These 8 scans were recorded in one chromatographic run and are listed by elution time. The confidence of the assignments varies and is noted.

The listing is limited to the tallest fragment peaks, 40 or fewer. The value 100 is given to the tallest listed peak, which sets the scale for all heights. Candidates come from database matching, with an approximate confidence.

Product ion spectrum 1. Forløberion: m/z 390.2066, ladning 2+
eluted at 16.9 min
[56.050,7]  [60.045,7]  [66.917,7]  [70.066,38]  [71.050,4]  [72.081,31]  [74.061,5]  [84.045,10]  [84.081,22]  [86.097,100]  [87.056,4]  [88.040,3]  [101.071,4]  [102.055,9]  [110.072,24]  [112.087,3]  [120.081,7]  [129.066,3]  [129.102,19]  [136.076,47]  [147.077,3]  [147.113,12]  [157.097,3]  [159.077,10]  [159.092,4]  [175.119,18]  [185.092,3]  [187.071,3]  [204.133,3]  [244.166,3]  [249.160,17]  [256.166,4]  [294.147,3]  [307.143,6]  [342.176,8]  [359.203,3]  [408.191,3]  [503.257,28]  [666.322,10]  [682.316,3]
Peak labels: [(175.12, "y1 +R"), (359.20, "y3 +PS"), (503.26, "y5 +GS"), (666.32, "y6 +Y"), (342.18, "y3-NH3"), (249.16, "a2"), (157.10, "int. SP-CO"), (185.09, "int. SP"), (60.05, "imm(S)"), (70.07, "imm(P)"), (86.10, "imm(L/I)"), (112.09, "imm(R-NH3)"), (136.08, "imm(Y)")]
Sequence: LYGSPSR - about even

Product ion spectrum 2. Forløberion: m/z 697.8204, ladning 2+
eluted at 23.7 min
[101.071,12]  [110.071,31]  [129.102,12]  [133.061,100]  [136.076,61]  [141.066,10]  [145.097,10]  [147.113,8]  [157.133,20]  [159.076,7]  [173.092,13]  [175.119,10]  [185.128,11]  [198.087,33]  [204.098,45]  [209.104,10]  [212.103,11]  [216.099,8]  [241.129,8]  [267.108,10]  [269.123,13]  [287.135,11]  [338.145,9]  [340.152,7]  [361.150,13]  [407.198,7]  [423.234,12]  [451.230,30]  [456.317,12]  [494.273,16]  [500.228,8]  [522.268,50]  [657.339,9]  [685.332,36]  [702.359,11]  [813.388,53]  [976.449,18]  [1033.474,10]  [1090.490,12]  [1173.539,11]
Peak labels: -
Sequence: unknown

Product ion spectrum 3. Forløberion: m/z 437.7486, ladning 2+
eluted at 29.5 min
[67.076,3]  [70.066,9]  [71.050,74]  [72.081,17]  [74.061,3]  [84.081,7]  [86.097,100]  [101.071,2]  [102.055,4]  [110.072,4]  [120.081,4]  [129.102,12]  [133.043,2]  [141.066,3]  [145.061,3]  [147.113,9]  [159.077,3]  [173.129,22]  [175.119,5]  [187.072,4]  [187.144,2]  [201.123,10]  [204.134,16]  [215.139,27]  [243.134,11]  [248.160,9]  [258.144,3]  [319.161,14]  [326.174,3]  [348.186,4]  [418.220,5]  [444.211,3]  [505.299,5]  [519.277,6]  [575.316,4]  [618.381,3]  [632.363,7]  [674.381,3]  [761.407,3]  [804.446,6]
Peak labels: [(147.11, "y1 +K"), (204.13, "y2 +G"), (319.16, "y3 +D"), (519.28, "y5 +TV"), (632.36, "y6 +L"), (761.41, "y7 +E"), (243.13, "b2 +IE"), (129.10, "y1-H2O"), (215.14, "a2"), (173.13, "int. TV-CO"), (201.12, "int. TV"), (72.08, "imm(V)"), (74.06, "imm(T)"), (84.08, "imm(K-NH3)"), (86.10, "imm(L/I)"), (102.06, "imm(E)")]
Sequence: IELTVDGK - highly likely
Bonds covered: 6 of 7

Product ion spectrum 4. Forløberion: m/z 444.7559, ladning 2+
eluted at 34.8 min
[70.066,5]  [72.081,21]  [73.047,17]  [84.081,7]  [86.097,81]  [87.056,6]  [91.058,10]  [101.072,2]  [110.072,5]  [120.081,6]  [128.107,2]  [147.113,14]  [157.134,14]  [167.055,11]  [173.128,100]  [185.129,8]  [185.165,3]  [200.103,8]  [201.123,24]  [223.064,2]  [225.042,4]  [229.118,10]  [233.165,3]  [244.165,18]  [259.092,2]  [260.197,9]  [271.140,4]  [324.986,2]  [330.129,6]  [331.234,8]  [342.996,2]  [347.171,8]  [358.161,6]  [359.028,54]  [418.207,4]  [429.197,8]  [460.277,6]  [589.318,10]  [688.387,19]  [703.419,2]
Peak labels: -
Sequence: unassigned

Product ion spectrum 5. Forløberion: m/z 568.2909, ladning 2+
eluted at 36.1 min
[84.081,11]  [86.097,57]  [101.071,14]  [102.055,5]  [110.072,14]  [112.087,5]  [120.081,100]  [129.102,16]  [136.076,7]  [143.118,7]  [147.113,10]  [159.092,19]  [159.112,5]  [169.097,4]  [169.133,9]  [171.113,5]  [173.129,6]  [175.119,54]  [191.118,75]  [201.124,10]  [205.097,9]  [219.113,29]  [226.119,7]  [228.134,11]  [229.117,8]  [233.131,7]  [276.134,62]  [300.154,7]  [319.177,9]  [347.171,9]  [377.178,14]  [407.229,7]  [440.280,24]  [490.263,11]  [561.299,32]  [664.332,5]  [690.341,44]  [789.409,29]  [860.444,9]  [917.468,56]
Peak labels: -
Sequence: no reliable match

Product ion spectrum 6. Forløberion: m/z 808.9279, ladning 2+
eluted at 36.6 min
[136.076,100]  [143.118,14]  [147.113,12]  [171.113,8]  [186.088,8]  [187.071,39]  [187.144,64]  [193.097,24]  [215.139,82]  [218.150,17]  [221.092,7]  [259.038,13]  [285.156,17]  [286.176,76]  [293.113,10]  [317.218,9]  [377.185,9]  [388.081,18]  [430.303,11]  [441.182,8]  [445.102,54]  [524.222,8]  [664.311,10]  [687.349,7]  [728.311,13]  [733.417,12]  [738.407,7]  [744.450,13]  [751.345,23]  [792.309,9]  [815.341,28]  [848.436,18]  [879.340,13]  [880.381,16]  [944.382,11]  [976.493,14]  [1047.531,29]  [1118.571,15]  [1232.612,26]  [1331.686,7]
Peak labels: -
Sequence: no reliable match

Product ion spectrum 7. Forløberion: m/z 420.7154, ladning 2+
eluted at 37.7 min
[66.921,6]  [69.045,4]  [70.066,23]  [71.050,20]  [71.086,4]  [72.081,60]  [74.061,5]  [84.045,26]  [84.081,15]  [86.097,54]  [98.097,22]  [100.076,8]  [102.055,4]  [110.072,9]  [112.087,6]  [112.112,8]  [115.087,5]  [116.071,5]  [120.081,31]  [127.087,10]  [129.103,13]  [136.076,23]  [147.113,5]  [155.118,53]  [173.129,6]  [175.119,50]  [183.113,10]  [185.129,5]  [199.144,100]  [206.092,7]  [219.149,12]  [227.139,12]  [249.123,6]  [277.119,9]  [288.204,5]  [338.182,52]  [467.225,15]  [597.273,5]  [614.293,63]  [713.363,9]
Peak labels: -
Sequence: no reliable match

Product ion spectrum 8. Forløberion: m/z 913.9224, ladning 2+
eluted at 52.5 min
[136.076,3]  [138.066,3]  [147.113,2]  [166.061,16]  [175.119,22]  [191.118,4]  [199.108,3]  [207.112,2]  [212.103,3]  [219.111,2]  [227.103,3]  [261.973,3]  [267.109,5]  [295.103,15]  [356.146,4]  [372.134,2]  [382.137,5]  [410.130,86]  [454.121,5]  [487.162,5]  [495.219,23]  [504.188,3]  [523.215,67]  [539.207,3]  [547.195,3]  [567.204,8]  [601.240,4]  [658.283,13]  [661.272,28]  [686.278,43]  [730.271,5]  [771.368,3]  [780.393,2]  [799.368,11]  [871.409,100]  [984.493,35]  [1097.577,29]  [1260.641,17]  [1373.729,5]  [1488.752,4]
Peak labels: -
Sequence: none found

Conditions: Taxonomy: Canis lupus familiaris. Sample details: strain: adipose-derived mesenchymal stem cells; material: secretome (conditioned culture medium); health: healthy donor; medium: serum-free DMEM low glucose, 48 h; extract: TCA/deoxycholate protein precipitation, trypsin digest. Protease for the digest: trypsin. The measurements were made on Q Exactive Plus.